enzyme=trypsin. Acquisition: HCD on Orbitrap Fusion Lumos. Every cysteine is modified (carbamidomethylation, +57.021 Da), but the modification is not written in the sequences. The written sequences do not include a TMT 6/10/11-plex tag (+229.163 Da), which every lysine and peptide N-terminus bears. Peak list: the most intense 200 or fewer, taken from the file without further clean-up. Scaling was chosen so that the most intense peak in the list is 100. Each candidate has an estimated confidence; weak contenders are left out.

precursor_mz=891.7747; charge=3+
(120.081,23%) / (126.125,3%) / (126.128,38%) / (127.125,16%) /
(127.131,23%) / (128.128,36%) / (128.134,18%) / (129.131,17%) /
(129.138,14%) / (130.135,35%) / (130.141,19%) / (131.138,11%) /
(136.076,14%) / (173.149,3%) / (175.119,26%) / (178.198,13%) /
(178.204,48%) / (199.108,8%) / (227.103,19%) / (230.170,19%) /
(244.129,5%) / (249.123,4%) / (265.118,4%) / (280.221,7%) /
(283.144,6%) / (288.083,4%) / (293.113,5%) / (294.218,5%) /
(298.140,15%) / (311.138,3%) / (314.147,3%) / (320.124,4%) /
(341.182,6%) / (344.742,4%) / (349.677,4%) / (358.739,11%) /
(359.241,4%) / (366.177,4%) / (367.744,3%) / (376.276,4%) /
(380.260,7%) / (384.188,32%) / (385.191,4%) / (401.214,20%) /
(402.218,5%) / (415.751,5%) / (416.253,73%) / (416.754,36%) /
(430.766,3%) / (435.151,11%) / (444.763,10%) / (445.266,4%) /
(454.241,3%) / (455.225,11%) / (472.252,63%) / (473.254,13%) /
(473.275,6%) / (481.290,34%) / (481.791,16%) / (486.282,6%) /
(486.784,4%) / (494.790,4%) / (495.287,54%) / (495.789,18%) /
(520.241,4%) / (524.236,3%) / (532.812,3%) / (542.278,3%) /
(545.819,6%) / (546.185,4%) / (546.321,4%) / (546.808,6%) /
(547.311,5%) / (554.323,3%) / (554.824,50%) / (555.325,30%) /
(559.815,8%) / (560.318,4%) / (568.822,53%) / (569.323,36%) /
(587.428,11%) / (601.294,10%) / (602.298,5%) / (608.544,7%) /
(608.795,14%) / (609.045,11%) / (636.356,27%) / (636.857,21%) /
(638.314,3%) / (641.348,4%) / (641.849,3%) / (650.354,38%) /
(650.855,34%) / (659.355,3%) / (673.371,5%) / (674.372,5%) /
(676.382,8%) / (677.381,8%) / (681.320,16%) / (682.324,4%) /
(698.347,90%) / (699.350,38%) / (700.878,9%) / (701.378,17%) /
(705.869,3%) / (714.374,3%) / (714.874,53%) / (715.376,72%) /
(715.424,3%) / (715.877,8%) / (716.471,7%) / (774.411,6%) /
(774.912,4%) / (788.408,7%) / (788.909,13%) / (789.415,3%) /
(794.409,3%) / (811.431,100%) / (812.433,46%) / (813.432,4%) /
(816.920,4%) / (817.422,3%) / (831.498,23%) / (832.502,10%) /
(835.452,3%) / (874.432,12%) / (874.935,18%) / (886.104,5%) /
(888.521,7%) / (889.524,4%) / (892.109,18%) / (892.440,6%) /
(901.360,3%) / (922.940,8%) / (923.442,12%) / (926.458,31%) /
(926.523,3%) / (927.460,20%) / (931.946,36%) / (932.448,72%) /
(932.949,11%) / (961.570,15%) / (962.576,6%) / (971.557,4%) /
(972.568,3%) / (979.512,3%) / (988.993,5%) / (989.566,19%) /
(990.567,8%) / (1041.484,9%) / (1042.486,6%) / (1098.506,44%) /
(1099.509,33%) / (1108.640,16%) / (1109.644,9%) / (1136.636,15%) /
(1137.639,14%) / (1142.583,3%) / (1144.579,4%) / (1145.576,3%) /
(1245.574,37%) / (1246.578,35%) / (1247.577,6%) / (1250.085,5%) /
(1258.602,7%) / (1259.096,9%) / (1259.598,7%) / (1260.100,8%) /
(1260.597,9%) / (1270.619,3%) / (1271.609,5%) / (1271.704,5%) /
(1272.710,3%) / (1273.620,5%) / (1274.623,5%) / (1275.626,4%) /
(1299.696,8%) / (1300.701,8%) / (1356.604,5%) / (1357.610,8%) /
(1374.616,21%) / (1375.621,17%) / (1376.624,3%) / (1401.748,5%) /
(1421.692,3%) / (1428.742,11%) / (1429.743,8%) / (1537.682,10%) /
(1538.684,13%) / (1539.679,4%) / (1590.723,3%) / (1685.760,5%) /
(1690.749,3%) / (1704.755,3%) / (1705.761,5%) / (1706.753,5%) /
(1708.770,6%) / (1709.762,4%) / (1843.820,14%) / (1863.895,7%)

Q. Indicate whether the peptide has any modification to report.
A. Modifications to report: none.

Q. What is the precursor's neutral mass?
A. Take the m/z, subtract 1.00728, multiply what remains by 3, and you get 2672.302 Da.

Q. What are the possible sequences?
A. KEDGTFYEFGDDIPEAPER
Certainty: 0.99

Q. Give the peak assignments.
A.
ion	m/z
y7	811.431
y6	698.347
b3++	416.253
b8++ iso1	715.376
b12++ iso1	932.448
y4	472.252
b5++	495.287
b8++	714.874
b6++	568.822
y7 iso1	812.433
y10	1098.506
b7++	650.354
tag reporter	126.128
y6 iso1	699.350
y11	1245.574
tag reporter	128.128
b3++ iso1	416.754
b12++	931.946
b6++ iso1	569.323
y11 iso1	1246.578
tag reporter	130.135
b7++ iso1	650.855
y10 iso1	1099.509
y3-NH3	384.188
y8	926.458
y1	175.119
tag reporter	127.131
b3	831.498
F immonium	120.081
y12	1374.616
y3	401.214
y8 iso1	927.460
int PE	227.103
intact tag	230.170
tag reporter	130.141
b5	989.566
b11++ iso1	874.935
tag reporter	128.134
b5++ iso1	495.789
tag reporter	129.131
y12 iso1	1375.621
tag reporter	127.125
a6	1108.640
y6-NH3	681.320
a5	961.570
int PEA	298.140
b6	1136.636
b6 iso1	1137.639
tag reporter	129.138
Y immonium	136.076
y4 iso1	473.254
b9++ iso1	788.909
y13 iso1	1538.684
b11++	874.432
b12-H2O++ iso1	923.442
b1	587.428
b2++	358.739
b8	1428.742
y4-NH3	455.225
tag reporter	131.138
b12++ iso2	932.949
int FGDD	435.151
y13	1537.682
b3 iso1	832.502
y5	601.294
b4++	444.763
a6 iso1	1109.644
y9	1041.484
b8 iso1	1429.743
b6-H2O++	559.815
b5 iso1	990.567
b8++ iso2	715.877
b7	1299.696
y12-H2O iso1	1357.610
int PE-CO	199.108
b12-H2O++	922.940
b7 iso1	1300.701
b9++	788.408
b4	888.521
b2	716.471
b5-H2O++	486.282
y11 iso2	1247.577
int FY-CO	283.144
y9 iso1	1042.486
a5 iso1	962.576
int YE	293.113
p-NH3+++	886.104
y3 iso1	402.218
a7	1271.704
y12-H2O	1356.604
b1++	294.218
y5 iso1	602.298
int FGD	320.124
y6-NH3 iso1	682.324
b2++ iso1	359.241
b4 iso1	889.524
y3-NH3 iso1	385.191
b5-H2O	971.557
b10++	816.920
int GDD	288.083
b6-H2O++ iso1	560.318
y13 iso2	1539.679
int TF	249.123
y7 iso2	813.432
int YE-CO	265.118
b4++ iso1	445.266
y6++	349.677
b7-H2O++	641.348
b5-H2O++ iso1	486.784
b10++ iso1	817.422
int FY	311.138
y12 iso2	1376.624
a7 iso1	1272.710
b9++ iso2	789.415
b8-H2O++	705.869
tag reporter	126.125
y7-NH3	794.409
int PEAPE	524.236
b5-H2O iso1	972.568
y4-H2O	454.241
b7-H2O++ iso1	641.849

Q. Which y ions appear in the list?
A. y1, y3, y4, y5, y6, y7, y8, y9, y10, y11, y12 and y13.